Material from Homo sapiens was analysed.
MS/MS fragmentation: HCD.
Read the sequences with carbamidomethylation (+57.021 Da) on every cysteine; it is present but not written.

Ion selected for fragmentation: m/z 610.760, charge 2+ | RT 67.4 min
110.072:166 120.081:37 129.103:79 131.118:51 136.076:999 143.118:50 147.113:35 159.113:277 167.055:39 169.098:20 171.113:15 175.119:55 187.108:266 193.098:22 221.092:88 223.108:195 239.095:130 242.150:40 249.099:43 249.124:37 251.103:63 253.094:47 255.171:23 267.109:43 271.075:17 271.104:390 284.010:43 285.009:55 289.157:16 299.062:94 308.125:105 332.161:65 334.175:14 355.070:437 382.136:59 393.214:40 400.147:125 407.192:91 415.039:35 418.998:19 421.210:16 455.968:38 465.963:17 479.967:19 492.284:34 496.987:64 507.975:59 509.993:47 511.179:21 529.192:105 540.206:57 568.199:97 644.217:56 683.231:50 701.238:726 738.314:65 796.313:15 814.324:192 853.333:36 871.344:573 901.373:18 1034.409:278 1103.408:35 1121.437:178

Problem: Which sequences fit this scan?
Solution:
#1 VSYGIGDEEHD (0.99)

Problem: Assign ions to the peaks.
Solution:
| m/z | ion |
|---|---|
| 110.072 | immonium H |
| 136.076 | immonium Y |
| 143.118 | internal GI-CO |
| 159.113 | a2 |
| 169.098 | b2-H2O |
| 171.113 | internal GI |
| 187.108 | b2 |
| 193.098 | internal YG-CO |
| 221.092 | internal YG |
| 223.108 | internal SY-CO |
| 249.099 | internal EH-H2O |
| 251.103 | internal SY |
| 253.094 | y2-H2O |
| 267.109 | internal EH |
| 271.104 | y2 |
| 308.125 | internal SYG |
| 332.161 | b3-H2O |
| 334.175 | internal YGI |
| 382.136 | y3-H2O |
| 400.147 | y3 |
| 407.192 | b4 |
| 421.210 | internal SYGI |
| 511.179 | y4-H2O |
| 529.192 | y4 |
| 644.217 | y5 |
| 683.231 | y6-H2O |
| 701.238 | y6 |
| 796.313 | y7-H2O |
| 814.324 | y7 |
| 853.333 | y8-H2O |
| 871.344 | y8 |
| 1034.409 | y9 |
| 1121.437 | y10 |

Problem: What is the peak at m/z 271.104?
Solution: The signal at m/z 271.104 is annotated y2: the last 2 residues (HD), charge 1+.

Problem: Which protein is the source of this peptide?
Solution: DNA repair nuclease/redox regulator APEX1 (APEX1, P27695), residues 142 to 152.